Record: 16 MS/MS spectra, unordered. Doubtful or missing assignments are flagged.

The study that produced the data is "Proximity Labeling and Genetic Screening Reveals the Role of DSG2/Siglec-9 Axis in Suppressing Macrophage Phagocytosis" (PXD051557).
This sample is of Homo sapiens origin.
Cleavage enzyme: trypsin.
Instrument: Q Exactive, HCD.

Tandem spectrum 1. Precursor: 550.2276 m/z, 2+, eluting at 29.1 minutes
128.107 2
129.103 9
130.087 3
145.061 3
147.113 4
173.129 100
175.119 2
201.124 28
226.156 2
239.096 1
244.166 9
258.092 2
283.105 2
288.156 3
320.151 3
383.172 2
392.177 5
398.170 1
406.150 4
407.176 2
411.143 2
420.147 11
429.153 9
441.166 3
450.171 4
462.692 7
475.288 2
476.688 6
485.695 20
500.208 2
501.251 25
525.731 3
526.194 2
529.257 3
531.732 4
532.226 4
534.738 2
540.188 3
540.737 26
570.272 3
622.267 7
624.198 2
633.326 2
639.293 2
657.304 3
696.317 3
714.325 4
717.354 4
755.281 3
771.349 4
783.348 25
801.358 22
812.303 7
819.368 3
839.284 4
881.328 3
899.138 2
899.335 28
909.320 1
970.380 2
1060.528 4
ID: SLSGSS[Phospho]PC[Carbamidomethyl]PK
Reliability: highly likely
Competing matches: SLSGS[Phospho]SPC[Carbamidomethyl]PK [less likely]
The site of the modification is ambiguous.
Molecular formula: C41H71N12O19PS
Calculated mass: 1098.4417 Da
Mass error: -0.9 ppm
Source protein: Serine/arginine repetitive matrix protein 2 (SRRM2, Q9UQ35)
Location: 778-787
Taxon: Homo sapiens
Precursor neutral mass: 1098.441 Da
Assigned peaks for the leading candidate:
173.13  a2
201.12  b2
899.34  y8
501.25  y4
801.36  y8-H3PO4
244.17  y2
129.10  y1-H2O
812.30  y7
147.11  y1
714.33  y7-H3PO4
450.17  y8 2+
130.09  y1-NH3
657.30  y6-H3PO4
881.33  y8-H2O
570.27  y5-H3PO4
441.17  y8-H2O 2+
288.16  b3
145.06  int. SG
755.28  y6
226.16  y2-H2O
258.09  int. PC[Carbamidomethyl]

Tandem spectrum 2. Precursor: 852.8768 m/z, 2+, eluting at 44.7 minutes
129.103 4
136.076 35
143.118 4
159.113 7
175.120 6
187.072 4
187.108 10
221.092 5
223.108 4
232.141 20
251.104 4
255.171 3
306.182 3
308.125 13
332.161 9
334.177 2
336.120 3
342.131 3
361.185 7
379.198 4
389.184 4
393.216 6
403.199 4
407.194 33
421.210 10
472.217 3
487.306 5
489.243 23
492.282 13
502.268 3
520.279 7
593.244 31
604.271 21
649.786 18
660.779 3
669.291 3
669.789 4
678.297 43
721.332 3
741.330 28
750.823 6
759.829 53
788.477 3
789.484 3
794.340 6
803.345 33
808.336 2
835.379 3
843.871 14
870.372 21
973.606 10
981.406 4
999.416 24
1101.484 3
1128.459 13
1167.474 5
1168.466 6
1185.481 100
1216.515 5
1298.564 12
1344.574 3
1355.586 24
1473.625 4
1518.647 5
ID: no confident match
Precursor neutral mass: 1703.739 Da

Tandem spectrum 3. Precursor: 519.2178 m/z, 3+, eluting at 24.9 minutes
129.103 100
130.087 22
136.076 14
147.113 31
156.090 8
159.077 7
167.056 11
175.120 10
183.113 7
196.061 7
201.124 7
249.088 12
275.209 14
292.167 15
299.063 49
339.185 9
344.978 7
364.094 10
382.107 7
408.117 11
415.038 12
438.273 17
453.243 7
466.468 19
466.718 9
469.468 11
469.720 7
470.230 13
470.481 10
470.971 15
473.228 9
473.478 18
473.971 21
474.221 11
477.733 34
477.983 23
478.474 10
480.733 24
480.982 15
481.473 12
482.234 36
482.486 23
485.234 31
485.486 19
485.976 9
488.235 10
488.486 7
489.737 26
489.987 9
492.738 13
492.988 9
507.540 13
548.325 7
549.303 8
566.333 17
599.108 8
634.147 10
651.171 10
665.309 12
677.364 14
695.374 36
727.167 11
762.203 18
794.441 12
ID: AQHEDQVEQYKK and an iron(III) ion in place of three protons (+52.911 Da), position not fixed by the fragments
Reliability: highly likely
Competing matches: nothing close
Source protein: Prelamin-A/C (LMNA, P02545)
Location: 250-261
Taxon: Homo sapiens
Precursor neutral mass: 1554.632 Da
Assigned peaks:
129.10  y1-H2O
695.37  y5
147.11  y1
485.23  int. QVEQ
130.09  y1-NH3
762.20  b6
566.33  y4
438.27  y3
275.21  y2
136.08  immonium Y
677.36  y5-H2O
794.44  y6
634.15  b5
339.19  y5-H2O 2+
549.30  y4-NH3
453.24  y7-NH3 2+
548.33  y4-H2O

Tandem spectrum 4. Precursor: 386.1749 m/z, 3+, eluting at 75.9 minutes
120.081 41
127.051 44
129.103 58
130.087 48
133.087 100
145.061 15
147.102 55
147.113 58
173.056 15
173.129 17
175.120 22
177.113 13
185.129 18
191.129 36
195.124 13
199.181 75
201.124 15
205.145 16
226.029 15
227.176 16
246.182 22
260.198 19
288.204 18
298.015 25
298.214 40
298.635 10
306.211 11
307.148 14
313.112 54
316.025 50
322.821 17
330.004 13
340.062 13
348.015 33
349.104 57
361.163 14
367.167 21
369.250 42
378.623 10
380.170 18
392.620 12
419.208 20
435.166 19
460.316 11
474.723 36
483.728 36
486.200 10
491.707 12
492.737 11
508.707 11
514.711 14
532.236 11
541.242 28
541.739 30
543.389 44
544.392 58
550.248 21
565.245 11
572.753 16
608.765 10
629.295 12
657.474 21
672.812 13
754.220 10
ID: GDEELDSLIK and a calcium ion in place of two protons (+37.947 Da), position not fixed by the fragments
Reliability: highly likely
Competing matches: nothing close
Precursor neutral mass: 1155.503 Da
Assigned peaks:
129.10  y1-H2O
147.11  y1
130.09  y1-NH3
483.73  y8-H2O 2+
541.74  y9-NH3 2+
541.24  y9-H2O 2+
550.25  y9 2+
367.17  y9 3+
419.21  y7-H2O 2+
260.20  y2
380.17  precursor-H2O 3+
173.06  b2
145.06  a2
307.15  y5 2+
460.32  y4
492.74  y8 2+
298.64  y5-NH3 2+

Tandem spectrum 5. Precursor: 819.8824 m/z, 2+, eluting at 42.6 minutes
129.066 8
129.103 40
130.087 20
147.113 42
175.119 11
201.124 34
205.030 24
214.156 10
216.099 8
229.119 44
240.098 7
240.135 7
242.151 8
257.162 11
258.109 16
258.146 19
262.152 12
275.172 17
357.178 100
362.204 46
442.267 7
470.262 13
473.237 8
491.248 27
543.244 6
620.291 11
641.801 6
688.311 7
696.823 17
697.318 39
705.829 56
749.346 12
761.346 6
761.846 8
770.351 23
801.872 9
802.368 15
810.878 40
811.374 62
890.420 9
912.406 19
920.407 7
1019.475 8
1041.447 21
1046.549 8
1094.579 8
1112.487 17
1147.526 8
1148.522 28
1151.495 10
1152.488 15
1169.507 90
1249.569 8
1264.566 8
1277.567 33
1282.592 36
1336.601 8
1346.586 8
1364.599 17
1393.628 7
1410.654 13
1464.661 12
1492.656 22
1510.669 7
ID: VEQLGAEGNVEESQK with a sodium ion in place of a proton (+21.982 Da) (unlocalised)
Reliability: highly likely
Competing matches: nothing close
Source protein: Putative RNA-binding protein Luc7-like 2 (LUC7L2, Q9Y383)
Location: 140-154
Taxon: Homo sapiens
Precursor neutral mass: 1637.750 Da
Assigned peaks:
357.18  b3
1169.51  y11
811.37  precursor-NH3 2+
705.83  y13 2+
362.20  y3
229.12  b2
147.11  y1
810.88  precursor-H2O 2+
129.10  y1-H2O
697.32  y13-NH3 2+
1282.59  y12
201.12  a2
1277.57  b12
1148.52  b11
491.25  y4
770.35  y14 2+
1492.66  b14
1041.45  y9
130.09  y1-NH3
258.15  y2-NH3
1112.49  y10
275.17  y2
696.82  y13-H2O 2+
1364.60  b13
258.11  int. EQ
1152.49  y11-NH3
1410.65  y13
470.26  b4
749.35  b7
1464.66  a14
620.29  y5
257.16  y2-H2O
214.16  int. QL-CO
1151.50  y11-H2O
890.42  y8
1019.48  b10
242.15  int. QL
216.10  int. SQ
1346.59  b13-H2O
129.07  int. GA
761.85  y14-H2O 2+ iso1
1249.57  a12
1336.60  a13
473.24  y4-H2O
240.10  int. EQ-H2O
920.41  b9
1393.63  y13-NH3
442.27  a4
761.35  y14-H2O 2+
641.80  y12 2+

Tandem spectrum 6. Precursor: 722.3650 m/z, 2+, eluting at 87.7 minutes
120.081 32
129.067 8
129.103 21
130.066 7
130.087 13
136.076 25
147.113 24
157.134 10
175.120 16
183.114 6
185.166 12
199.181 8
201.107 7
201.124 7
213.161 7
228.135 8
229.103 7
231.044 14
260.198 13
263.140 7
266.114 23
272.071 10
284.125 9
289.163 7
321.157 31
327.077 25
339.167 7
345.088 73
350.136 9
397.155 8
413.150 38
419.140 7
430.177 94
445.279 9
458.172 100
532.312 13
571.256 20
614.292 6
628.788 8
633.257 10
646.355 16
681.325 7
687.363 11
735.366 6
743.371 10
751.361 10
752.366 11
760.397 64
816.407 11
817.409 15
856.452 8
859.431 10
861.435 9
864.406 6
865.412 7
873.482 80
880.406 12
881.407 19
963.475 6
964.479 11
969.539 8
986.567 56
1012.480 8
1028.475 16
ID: C[Pyro-carbamidomethyl]SNILLNNSGQIK
Reliability: about even
Competing matches: nothing close
Precursor neutral mass: 1442.715 Da
Assigned peaks:
458.17  b4
430.18  a4
873.48  y8
345.09  b3
760.40  y7
986.57  y9
327.08  b3-H2O
147.11  y1
129.10  y1-H2O
571.26  b5
646.36  y6
231.04  b2
260.20  y2
532.31  y5
130.09  y1-NH3
743.37  y7-NH3
445.28  y4
969.54  y9-NH3
856.45  y8-NH3
228.14  int. NI

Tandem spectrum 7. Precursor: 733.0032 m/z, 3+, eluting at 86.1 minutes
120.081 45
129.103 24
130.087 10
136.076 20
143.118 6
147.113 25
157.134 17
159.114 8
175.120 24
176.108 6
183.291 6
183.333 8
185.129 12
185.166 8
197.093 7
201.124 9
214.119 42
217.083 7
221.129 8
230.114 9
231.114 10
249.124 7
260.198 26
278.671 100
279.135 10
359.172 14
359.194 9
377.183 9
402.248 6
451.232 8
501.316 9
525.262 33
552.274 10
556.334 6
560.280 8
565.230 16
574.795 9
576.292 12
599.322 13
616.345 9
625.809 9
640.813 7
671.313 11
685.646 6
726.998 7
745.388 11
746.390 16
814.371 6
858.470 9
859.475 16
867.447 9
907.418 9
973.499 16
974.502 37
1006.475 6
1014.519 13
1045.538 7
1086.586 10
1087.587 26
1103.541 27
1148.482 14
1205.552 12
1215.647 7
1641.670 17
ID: unassigned
Precursor neutral mass: 2195.988 Da

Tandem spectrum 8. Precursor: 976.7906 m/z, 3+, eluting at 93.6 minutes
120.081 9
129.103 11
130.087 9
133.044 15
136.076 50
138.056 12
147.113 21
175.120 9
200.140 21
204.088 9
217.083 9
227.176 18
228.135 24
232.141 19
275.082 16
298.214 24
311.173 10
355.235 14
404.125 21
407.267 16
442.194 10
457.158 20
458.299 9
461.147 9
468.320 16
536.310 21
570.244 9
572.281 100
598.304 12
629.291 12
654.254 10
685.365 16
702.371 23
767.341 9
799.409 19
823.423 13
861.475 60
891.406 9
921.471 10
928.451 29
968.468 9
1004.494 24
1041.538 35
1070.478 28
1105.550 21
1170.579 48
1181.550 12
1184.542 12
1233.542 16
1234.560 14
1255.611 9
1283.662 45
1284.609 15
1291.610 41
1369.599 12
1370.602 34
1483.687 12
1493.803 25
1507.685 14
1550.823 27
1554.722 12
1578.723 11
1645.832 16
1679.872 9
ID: YPLGMSGGQIPDEDITASSQWSESTAAK via the M+2 peak
Reliability: about even
Competing matches: nothing close
Precursor neutral mass: 2927.350 Da (M+2 peak)
Assigned peaks:
136.08  immonium Y
1004.49  b10
147.11  y1
200.14  y2-H2O
1234.56  y12-H2O
1181.55  y11
129.10  y1-H2O
130.09  y1-NH3
891.41  b9

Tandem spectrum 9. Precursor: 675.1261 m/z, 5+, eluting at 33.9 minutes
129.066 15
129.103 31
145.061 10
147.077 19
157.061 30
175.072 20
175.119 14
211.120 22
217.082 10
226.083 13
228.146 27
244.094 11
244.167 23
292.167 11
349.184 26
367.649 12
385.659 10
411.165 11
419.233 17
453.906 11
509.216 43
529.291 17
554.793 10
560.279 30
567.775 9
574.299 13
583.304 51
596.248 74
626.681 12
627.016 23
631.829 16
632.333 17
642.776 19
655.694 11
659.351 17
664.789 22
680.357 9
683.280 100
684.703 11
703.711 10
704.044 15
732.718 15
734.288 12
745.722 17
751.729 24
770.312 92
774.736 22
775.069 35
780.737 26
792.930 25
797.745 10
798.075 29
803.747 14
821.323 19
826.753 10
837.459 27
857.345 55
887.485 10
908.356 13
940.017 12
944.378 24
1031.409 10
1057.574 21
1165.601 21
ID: ARPPKESAPSSGPPPKPPVSSGSGSSSSSSSC[Carbamidomethyl]SSR via the M+1 peak
Reliability: almost certain
Competing matches: nothing close
Molecular formula: C136H224N44O54S
Calculated mass: 3369.5855 Da
Source protein: Splicing factor, arginine/serine-rich 19 (SCAF1, Q9H7N4)
Location: 795-829
Taxon: Homo sapiens
Precursor neutral mass: 3370.594 Da (M+1 peak)
Assigned peaks:
683.28  y6
770.31  y7
596.25  y5
857.35  y8
583.30  b12 2+
509.22  y4
157.06  int. SS-H2O
837.46  b8
228.15  b2
780.74  b25 3+
349.18  y3
792.93  b16 2+
944.38  y9
751.73  b24 3+
627.02  b19 3+ iso1
211.12  b2-NH3
1165.60  b12
175.07  int. SS
147.08  int. SS-CO
632.33  b13 2+ iso1
419.23  b8 2+
631.83  b13 2+
704.04  b22 3+ iso1
732.72  b23 3+
175.12  y1
574.30  b12-H2O 2+
626.68  b19 3+
292.17  int. PPP
453.91  b14 3+
655.69  b20 3+
684.70  b21 3+
703.71  b22 3+
217.08  int. ES
1031.41  y10
385.66  y7 2+
554.79  b11 2+
145.06  int. SG
680.36  b14 2+

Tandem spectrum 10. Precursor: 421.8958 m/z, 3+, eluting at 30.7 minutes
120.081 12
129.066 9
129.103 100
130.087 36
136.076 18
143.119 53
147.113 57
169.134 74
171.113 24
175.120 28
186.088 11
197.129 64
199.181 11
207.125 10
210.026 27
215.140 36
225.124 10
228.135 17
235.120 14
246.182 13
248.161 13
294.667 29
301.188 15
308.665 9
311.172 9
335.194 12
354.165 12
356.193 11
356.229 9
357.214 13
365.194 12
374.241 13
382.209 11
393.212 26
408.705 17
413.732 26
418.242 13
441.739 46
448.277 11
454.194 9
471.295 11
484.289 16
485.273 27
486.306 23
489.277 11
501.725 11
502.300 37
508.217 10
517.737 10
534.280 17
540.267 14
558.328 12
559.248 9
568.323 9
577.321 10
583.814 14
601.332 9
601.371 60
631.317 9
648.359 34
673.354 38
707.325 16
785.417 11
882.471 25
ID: PVANPHAEISTK
Reliability: almost certain
Competing matches: nothing close
Molecular formula: C55H90N16O18
Calculated mass: 1262.6619 Da
Mass error: +2.9 ppm
Source protein: Cell growth-regulating nucleolar protein (LYAR, Q9NX58)
Location: 157-168
Taxon: Homo sapiens
Precursor neutral mass: 1262.666 Da
Assigned peaks:
129.10  y1-H2O
169.13  a2
197.13  b2
147.11  y1
441.74  y8 2+
130.09  y1-NH3
648.36  y6
393.21  y7 2+
882.47  y8
408.71  b8 2+
534.28  y10 2+
583.81  y11 2+
248.16  y2
335.19  y3
448.28  y4
785.42  y7
382.21  b4
577.32  y5
308.67  b6 2+

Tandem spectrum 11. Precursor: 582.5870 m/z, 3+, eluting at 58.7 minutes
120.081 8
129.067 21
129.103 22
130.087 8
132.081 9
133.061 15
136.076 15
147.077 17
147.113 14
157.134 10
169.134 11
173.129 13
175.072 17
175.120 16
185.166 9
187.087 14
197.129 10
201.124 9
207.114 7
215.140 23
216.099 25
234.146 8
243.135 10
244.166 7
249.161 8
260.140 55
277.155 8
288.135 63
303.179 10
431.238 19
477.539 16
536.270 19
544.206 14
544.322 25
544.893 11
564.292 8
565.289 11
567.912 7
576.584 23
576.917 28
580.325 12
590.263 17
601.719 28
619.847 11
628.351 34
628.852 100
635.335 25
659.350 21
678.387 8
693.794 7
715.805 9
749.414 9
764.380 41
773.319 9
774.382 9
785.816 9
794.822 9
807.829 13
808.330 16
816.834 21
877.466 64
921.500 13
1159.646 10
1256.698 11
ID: LSDGQGFTQDDIQAGR and a calcium ion in place of two protons (+37.947 Da), position not fixed by the fragments
Reliability: highly likely
Competing matches: nothing close
Source protein: Chondroitin sulfate proteoglycan 4 (CSPG4, Q6UVK1)
Location: 841-856
Taxon: Homo sapiens
Precursor neutral mass: 1744.739 Da
Assigned peaks:
576.92  precursor-NH3 3+
544.32  y5
576.58  precursor-H2O 3+
816.83  y15 2+
659.35  y6
431.24  y4
477.54  y13 3+
808.33  y15-NH3 2+
175.12  y1
173.13  a2
807.83  y15-H2O 2+
544.89  y15 3+
303.18  y3
715.81  y13 2+
773.32  y14 2+
201.12  b2
120.08  immonium F

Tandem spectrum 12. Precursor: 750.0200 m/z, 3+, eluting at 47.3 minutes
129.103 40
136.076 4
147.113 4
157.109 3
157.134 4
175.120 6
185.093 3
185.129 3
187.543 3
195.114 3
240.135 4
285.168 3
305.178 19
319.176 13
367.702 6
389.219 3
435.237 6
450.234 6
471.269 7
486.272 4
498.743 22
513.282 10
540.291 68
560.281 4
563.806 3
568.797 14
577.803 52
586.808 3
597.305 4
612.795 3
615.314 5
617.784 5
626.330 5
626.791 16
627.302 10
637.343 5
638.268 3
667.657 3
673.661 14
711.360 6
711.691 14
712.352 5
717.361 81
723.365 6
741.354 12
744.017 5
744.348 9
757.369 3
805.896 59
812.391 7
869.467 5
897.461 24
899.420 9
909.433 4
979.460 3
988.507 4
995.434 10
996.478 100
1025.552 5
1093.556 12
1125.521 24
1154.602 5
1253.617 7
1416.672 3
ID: RQSVS[Phospho]PPYKEPSAYQSSTR
Reliability: almost certain
Competing matches: nothing close
Molecular formula: C93H147N28O35P
Calculated mass: 2247.0321 Da
Mass error: +2.7 ppm
Source protein: Cyclin-dependent kinase 12 (CDK12, Q9NYV4)
Location: 272-290
Taxon: Homo sapiens
Precursor neutral mass: 2247.038 Da
Assigned peaks:
996.48  y9
717.36  precursor-H3PO4 3+
540.29  b5-H3PO4
805.90  y14 2+
577.80  b10-H3PO4 2+
1125.52  y10
897.46  b8-H3PO4
498.74  y9 2+
626.79  b10 2+
319.18  b6-H3PO4 2+
741.35  y6
995.43  b8
513.28  b9-H3PO4 2+
744.35  precursor-NH3 3+
899.42  y8
1253.62  y11
471.27  b4
812.39  y7
175.12  y1
450.23  y4
367.70  b7-H3PO4 2+
615.31  int. PPYKE
1154.60  b10-H3PO4
617.78  b10-H2O 2+
637.34  b6-H3PO4
744.02  precursor-H2O 3+
1025.55  b9-H3PO4
626.33  b11-H3PO4 2+
136.08  immonium Y
560.28  y5-H2O
486.27  int. PPYK
757.37  y13 2+
979.46  y9-NH3
157.11  y1-H2O
185.09  int. PS
389.22  int. PYK
638.27  b5
1416.67  y12
285.17  b2
195.11  int. PP

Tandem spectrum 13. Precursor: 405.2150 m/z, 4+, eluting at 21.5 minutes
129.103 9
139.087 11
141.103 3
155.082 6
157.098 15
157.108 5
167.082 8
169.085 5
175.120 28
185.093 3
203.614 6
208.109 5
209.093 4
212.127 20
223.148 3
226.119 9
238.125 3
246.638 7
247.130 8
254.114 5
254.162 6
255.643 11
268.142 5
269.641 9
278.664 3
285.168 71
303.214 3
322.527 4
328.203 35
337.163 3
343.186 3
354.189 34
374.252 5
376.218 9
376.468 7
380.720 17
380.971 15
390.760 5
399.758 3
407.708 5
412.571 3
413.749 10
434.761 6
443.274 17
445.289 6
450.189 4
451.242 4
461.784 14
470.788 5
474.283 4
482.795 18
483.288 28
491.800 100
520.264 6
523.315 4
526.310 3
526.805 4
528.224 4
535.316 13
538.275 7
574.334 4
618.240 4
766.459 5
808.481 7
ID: RQS[Phospho]PSPSTRPIRR
Reliability: highly likely
Competing matches: nothing close
Molecular formula: C63H113N26O22P
Calculated mass: 1616.8260 Da
Mass error: +3.0 ppm
Source protein: Serine/arginine repetitive matrix protein 1 (SRRM1, Q8IYB3)
Location: 711-723
Taxon: Homo sapiens
Precursor neutral mass: 1616.831 Da
Assigned peaks:
491.80  y8 2+
285.17  b2
328.20  y8 3+
354.19  b3-H3PO4
483.29  y8-NH3 2+
175.12  y1
482.80  y8-H2O 2+
380.72  precursor-H3PO4 4+
443.27  y7 2+
157.10  int. PS-CO
380.97  precursor-H3PO4 4+ iso1
535.32  y9 2+
269.64  b5-H3PO4 2+
167.08  int. PS-H2O
538.28  b5-H3PO4
254.16  int. RP
434.76  y7-NH3 2+
268.14  b2-NH3
157.11  y1-H2O
526.81  y9-NH3 2+
451.24  b4-H3PO4
618.24  b5-H2O
185.09  int. PS
399.76  y6 2+
526.31  y9-H2O 2+

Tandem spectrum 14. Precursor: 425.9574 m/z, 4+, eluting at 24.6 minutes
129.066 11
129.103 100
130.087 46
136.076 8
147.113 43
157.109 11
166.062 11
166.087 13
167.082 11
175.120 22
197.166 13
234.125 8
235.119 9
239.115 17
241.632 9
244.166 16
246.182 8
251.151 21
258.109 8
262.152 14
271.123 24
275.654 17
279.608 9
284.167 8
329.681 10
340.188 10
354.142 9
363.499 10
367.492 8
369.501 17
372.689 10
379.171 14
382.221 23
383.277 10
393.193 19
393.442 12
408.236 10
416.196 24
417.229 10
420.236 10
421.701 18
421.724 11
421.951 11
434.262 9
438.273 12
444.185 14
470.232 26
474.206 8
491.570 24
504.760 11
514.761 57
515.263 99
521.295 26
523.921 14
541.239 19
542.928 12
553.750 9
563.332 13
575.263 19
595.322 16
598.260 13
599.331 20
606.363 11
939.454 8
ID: KIDTHPS[Phospho]PSHSSTVK
Reliability: highly likely
Competing matches: nothing close
Molecular formula: C69H114N21O27P
Calculated mass: 1699.7931 Da
Mass error: +4.4 ppm
Source protein: THO complex subunit 2 (THOC2, Q8NI27)
Location: 1411-1425
Taxon: Homo sapiens
Precursor neutral mass: 1699.800 Da
Assigned peaks:
129.10  y1-H2O
130.09  y1-NH3
147.11  y1
521.30  y5
421.70  precursor-NH3 4+
369.50  y10 3+
595.32  b5
421.95  precursor-NH3 4+ iso1
421.72  y8 2+
504.76  y10-H3PO4 2+
329.68  y6 2+
340.19  b3-NH3
434.26  y4
354.14  int. DTH
553.75  y10 2+
246.18  y2

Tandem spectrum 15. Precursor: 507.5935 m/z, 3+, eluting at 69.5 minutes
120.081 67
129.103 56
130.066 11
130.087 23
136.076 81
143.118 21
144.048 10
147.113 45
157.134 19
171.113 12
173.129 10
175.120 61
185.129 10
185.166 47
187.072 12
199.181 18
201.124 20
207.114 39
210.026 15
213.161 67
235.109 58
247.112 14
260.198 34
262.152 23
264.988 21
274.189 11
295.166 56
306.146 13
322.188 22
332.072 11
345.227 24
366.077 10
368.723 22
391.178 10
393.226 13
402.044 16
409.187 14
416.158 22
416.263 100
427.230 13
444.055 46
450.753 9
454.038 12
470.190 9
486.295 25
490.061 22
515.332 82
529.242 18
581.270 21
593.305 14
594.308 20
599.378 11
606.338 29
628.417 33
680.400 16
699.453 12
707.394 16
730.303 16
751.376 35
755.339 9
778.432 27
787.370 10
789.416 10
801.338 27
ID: ETSSTGEEALVAAVR via the M+1 peak
Reliability: almost certain
Competing matches: nothing close
Molecular formula: C62H106N18O26
Calculated mass: 1518.7526 Da
Source protein: Nucleolar protein 6 (NOL6, Q9H6R4)
Location: 650-664
Taxon: Homo sapiens
Precursor neutral mass: 1519.759 Da (M+1 peak)
Assigned peaks:
416.26  y4
515.33  y5
175.12  y1
628.42  y6
345.23  y3
593.31  y12-NH3 2+
699.45  y7
274.19  y2

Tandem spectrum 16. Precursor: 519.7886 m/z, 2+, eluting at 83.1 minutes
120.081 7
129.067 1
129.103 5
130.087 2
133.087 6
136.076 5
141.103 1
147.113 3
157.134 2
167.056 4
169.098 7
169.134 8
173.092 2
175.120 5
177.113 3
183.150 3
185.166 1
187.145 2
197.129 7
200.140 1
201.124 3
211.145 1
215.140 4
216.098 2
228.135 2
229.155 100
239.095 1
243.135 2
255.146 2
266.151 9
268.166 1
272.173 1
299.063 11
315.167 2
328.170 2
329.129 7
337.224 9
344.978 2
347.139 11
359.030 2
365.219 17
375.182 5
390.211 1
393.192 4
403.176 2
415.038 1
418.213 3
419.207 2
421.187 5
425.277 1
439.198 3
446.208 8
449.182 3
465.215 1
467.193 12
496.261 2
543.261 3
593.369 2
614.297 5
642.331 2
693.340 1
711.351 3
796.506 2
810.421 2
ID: MSQVPAPVPL
Reliability: almost certain
Competing matches: nothing close
Molecular formula: C47H79N11O13S
Calculated mass: 1037.5580 Da
Mass error: +4.5 ppm
Source protein: Serine/arginine repetitive matrix protein 2 (SRRM2, Q9UQ35)
Location: 2208-2217
Taxon: Homo sapiens
Precursor neutral mass: 1037.563 Da
Assigned peaks:
229.16  y2
365.22  int. VPAP
347.14  b3
266.15  int. PAP
169.13  int. VP-CO
446.21  b4
329.13  b3-H2O
169.10  int. PA
197.13  int. VP
614.30  b6
543.26  b5
711.35  b7
418.21  a4
593.37  y6
315.17  int. SQV
216.10  int. SQ
810.42  b8
228.14  int. QV
693.34  b7-H2O
425.28  y4
200.14  int. QV-CO
141.10  int. PA-CO
268.17  int. VPA
211.15  y2-H2O